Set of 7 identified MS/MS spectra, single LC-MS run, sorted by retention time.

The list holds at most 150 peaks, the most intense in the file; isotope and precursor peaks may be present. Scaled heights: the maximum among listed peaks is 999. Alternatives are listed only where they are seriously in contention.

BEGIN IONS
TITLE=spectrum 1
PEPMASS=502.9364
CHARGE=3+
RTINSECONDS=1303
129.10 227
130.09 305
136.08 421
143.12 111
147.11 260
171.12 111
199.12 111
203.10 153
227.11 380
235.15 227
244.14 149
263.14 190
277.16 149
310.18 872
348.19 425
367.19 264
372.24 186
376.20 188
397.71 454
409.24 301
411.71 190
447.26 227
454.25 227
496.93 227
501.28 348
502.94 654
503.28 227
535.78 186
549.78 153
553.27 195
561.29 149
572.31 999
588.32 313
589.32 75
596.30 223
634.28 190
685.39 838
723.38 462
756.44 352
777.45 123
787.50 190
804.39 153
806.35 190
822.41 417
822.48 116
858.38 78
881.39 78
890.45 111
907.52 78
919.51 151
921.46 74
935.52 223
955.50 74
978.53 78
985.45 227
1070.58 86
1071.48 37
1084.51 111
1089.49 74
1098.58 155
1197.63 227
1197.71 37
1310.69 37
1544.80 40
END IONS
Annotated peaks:
| m/z | ion |
|---|---|
| 572.31 | y4 |
| 310.18 | y2 |
| 685.39 | y5 |
| 502.94 | prec 3+ |
| 348.19 | int. YAI |
| 136.08 | immonium Y |
| 822.41 | b7 |
| 756.44 | y6 |
| 501.28 | b4 |
| 588.32 | b5 |
| 409.24 | y3 |
| 367.19 | b6-H2O 2+ |
| 147.11 | y1 |
| 447.26 | int. AIYV |
| 496.93 | prec-H2O 3+ |
| 503.28 | prec 3+ iso1 |
| 1197.63 | b10 |
| 263.14 | int. YV |
| 411.71 | b7 2+ |
| 372.24 | b3 |
| 1098.58 | b9 |
| 549.78 | b9 2+ |
| 804.39 | b7-H2O |
| 244.14 | b2 |
| 589.32 | b5 iso1 |
Best match: SRKESYAIYVYK
Estimated confidence: 99%
Close rivals: none in contention
Molecular formula: C70H107N17O20 | Bond coverage: 10 of 11 | Residues the ladder does not order: S1-R2

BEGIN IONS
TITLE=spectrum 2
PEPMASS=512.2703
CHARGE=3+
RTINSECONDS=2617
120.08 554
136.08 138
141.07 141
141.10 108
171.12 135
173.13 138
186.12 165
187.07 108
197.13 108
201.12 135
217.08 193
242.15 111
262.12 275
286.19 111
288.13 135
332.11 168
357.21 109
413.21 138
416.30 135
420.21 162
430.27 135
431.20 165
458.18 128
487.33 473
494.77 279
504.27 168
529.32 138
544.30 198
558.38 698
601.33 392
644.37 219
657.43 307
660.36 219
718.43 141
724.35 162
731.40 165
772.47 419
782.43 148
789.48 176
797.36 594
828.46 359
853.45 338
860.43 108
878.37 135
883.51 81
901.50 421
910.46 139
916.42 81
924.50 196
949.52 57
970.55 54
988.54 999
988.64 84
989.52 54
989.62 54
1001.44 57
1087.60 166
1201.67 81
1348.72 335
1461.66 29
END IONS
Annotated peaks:
| m/z | ion |
|---|---|
| 988.54 | y9 |
| 558.38 | y5 |
| 120.08 | immonium F |
| 487.33 | y4 |
| 901.50 | y8 |
| 772.47 | y7 |
| 601.33 | y11 2+ |
| 1348.72 | y12 |
| 657.43 | y6 |
| 494.77 | y9 2+ |
| 262.12 | int. FN |
| 544.30 | y10 2+ |
| 217.08 | int. SE |
| 332.11 | int. SED |
| 1087.60 | y10 |
| 416.30 | y3 |
| 878.37 | b8 |
| 242.15 | int. VAA |
| 286.19 | y2-NH3 |
| 187.07 | b2 |
| 883.51 | y8-H2O |
| 1201.67 | y11 |
| 970.55 | y9-H2O |
Best match: ADFNVSEDVAALRK
Estimated confidence: 90%
Close rivals: none in contention
Molecular formula: C66H107N19O23 | Bond coverage: 10 of 13 | Residues the ladder does not order: A1-D2, L12-K14

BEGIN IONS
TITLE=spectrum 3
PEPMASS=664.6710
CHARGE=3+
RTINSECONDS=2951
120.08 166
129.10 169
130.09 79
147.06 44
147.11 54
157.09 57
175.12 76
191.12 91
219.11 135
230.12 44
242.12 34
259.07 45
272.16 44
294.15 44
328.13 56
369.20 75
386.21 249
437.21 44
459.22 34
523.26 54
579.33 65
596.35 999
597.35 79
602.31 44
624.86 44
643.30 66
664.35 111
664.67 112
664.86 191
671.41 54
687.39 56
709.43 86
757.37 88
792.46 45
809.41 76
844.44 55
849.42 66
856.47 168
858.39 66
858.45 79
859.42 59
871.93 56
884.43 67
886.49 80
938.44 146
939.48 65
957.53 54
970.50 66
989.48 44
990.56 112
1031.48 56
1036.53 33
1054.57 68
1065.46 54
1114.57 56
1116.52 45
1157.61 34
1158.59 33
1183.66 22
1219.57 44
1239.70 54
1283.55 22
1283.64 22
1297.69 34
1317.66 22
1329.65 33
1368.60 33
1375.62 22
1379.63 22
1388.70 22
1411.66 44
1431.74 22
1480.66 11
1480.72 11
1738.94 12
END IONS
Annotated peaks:
| m/z | ion |
|---|---|
| 596.35 | y5 |
| 386.21 | y3 |
| 856.47 | y7 |
| 120.08 | immonium F |
| 938.44 | b8 |
| 219.11 | b2 |
| 664.67 | prec 3+ |
| 990.56 | y9-CH4SO |
| 191.12 | a2 |
| 709.43 | y6 |
| 597.35 | y5 iso1 |
| 175.12 | y1 |
| 1054.57 | y9 |
| 579.33 | y5-NH3 |
| 957.53 | y8 |
| 792.46 | y7-CH4SO |
| 1219.57 | b11-CH4SO |
| 459.22 | int. PTM[Oxidation]I |
| 1283.55 | b11 |
| 1379.63 | b12-NH3 |
Best match: FAFSKNNEPTM[Oxidation]IPIPNR
Estimated confidence: 99%
Close rivals: none in contention
Molecular formula: C89H138N24O26S | Bond coverage: 8 of 16 | Residues the ladder does not order: F1-A2, F3-E8, P13-I14, P15-N16

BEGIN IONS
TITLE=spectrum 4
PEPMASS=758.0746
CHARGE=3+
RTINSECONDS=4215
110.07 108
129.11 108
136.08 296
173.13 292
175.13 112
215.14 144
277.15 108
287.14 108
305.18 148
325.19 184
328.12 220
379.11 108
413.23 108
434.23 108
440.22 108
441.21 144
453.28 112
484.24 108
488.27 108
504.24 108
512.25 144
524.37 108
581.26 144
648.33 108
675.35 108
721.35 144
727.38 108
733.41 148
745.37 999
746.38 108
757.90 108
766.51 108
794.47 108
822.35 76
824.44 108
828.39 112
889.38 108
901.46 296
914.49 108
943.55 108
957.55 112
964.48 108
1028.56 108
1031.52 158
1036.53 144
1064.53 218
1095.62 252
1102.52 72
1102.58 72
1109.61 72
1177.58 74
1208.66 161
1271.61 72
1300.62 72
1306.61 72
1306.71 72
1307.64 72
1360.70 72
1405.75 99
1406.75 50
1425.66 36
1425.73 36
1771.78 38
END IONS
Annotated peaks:
| m/z | ion |
|---|---|
| 745.37 | y7 |
| 136.08 | immonium Y |
| 901.46 | y9 |
| 173.13 | a2 |
| 1095.62 | b10 |
| 1064.53 | y10 |
| 325.19 | int. PQV |
| 305.18 | y3 |
| 1036.53 | y19 2+ |
| 440.22 | int. VDPQ |
| 648.33 | y6 |
| 1405.75 | y13 |
| 1406.75 | y13 iso1 |
Best match: SIVDPQVKVEIYGVPDDIASK
Estimated confidence: 90%
Close rivals: none in contention
Molecular formula: C102H166N24O34 | Bond coverage: 8 of 20 | Residues the ladder does not order: S1-I2, V3-K8, V9-E10, G13-V14, D16-I18, A19-K21

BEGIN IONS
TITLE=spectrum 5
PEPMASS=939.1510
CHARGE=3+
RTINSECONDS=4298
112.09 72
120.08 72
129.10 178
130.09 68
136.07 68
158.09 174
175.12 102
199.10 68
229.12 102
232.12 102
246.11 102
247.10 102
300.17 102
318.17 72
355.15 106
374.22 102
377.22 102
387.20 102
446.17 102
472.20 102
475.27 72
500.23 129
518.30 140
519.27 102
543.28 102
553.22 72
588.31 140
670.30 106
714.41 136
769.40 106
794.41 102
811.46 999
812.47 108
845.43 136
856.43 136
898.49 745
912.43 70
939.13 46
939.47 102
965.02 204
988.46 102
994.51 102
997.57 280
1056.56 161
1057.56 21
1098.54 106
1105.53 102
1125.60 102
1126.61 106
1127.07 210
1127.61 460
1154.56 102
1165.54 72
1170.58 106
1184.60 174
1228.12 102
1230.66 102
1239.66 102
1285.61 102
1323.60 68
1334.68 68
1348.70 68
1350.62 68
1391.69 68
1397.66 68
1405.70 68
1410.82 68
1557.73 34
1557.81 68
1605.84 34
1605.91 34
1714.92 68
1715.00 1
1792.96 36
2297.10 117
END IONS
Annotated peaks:
| m/z | ion |
|---|---|
| 811.46 | y8 |
| 898.49 | y9 |
| 997.57 | y10 |
| 129.10 | y1-H2O |
| 158.09 | a2 |
| 1056.56 | b10 |
| 518.30 | y5 |
| 845.43 | b16 2+ |
| 714.41 | y7 |
| 812.47 | y8 iso1 |
| 769.40 | b7 |
| 1126.61 | y11 |
| 300.17 | y3-H2O |
| 1154.56 | b11-NH3 |
| 120.08 | immonium F |
| 318.17 | y3 |
| 130.09 | y1-NH3 |
| 1405.70 | b13 |
| 1557.81 | y15 |
Best match: NALNEKVSSLDSFGNLEVSPPVTVNGK
Estimated confidence: 90%
Close rivals: none in contention
Molecular formula: C122H199N33O43 | Bond coverage: 11 of 26 | Residues the ladder does not order: N1-V7, S8-L10, D11-S12, G14-L16, P21-V22, T23-V24, N25-K27

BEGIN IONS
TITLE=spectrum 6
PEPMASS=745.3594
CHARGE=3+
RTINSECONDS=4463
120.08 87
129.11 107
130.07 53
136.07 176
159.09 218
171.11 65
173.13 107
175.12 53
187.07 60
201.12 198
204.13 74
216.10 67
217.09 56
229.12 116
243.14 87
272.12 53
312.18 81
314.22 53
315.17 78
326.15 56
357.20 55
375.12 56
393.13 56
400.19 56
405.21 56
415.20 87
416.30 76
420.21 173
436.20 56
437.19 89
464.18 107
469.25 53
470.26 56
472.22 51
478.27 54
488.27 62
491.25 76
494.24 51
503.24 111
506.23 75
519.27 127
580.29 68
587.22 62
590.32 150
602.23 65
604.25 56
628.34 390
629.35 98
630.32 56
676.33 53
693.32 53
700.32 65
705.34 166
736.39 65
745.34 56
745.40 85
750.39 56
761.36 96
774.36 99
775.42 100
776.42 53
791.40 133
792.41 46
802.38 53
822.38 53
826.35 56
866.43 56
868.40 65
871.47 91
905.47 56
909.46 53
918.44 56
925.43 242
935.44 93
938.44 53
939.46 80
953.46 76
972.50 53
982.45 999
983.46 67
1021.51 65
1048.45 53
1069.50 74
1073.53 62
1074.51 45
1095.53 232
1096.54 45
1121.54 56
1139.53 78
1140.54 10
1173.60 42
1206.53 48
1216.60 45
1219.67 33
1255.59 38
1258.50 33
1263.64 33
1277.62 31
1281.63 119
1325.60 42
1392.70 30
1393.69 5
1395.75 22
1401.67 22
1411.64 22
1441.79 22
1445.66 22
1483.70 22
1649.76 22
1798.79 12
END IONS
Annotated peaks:
| m/z | ion |
|---|---|
| 982.45 | y10 |
| 925.43 | y9 |
| 1095.53 | y11 |
| 159.09 | immonium W |
| 201.12 | b2 |
| 136.07 | immonium Y |
| 420.21 | y4 |
| 705.34 | y7 |
| 590.32 | y6 |
| 519.27 | y5 |
| 1281.63 | y12 |
| 173.13 | a2 |
| 935.44 | b9-H2O |
| 1139.53 | b10 |
| 315.17 | y3-H2O |
| 953.46 | b9 |
| 204.13 | y2 |
| 983.46 | y10 iso1 |
| 216.10 | int. SQ |
| 171.11 | int. IG |
| 868.40 | y8 |
| 488.27 | b5 |
| 187.07 | int. DA |
| 470.26 | b5-H2O |
| 1121.54 | b10-H2O |
| 1096.54 | y11 iso1 |
| 1140.54 | b10 iso1 |
Best match: SLISSSQSYWIGGYDAVSEGK
Estimated confidence: 99%
Close rivals: none in contention
Molecular formula: C99H148N24O35 | Bond coverage: 12 of 20 | Residues the ladder does not order: S1-L2, I3-S5, S6-Y9, S18-E19, G20-K21

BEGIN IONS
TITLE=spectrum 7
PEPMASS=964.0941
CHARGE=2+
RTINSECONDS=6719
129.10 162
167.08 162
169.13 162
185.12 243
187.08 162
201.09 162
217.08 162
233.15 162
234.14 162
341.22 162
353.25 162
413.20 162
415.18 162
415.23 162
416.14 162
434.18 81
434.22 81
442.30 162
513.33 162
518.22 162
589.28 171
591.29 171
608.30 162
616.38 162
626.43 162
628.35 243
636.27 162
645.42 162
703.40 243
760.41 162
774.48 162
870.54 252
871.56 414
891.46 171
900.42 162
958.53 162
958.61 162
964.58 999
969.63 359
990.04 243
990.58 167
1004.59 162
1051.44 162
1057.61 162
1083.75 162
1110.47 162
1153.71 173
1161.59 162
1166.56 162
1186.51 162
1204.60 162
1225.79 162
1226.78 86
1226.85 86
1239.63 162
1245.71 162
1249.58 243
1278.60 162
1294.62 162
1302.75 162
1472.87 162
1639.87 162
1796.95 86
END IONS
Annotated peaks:
| m/z | ion |
|---|---|
| 969.63 | y9 |
| 870.54 | y8 |
| 703.40 | b7 |
| 1153.71 | y11 |
| 626.43 | y6 |
| 129.10 | y1-H2O |
| 513.33 | y5 |
Best match: SKGLGIFAAIVPFIGPIVK
Estimated confidence: 90%
Close rivals: none in contention
Molecular formula: C95H155N21O21 | Bond coverage: 6 of 18 | Residues the ladder does not order: S1-F7, A9-I10, P12-F13, G15-K19

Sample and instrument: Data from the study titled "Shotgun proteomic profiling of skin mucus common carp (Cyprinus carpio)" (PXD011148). Sample species: Cyprinus carpio. Mucus solubilized in urea/thiourea/CHAPS lysis buffer, sonicated; 1D SDS-PAGE, silver staining, in-gel trypsin digestion; nano-LC on a 25 cm PepMap C18 column, TripleTOF 5600+ with IDA library runs and SWATH quantification. Recorded for this sample: material: skin mucus; treatment: Ichthyophthirius multifiliis exposure by cohabitation; time: 1 day post-exposure; group: exposed 1 day. Digestion: trypsin. Instrument used: TripleTOF 5600.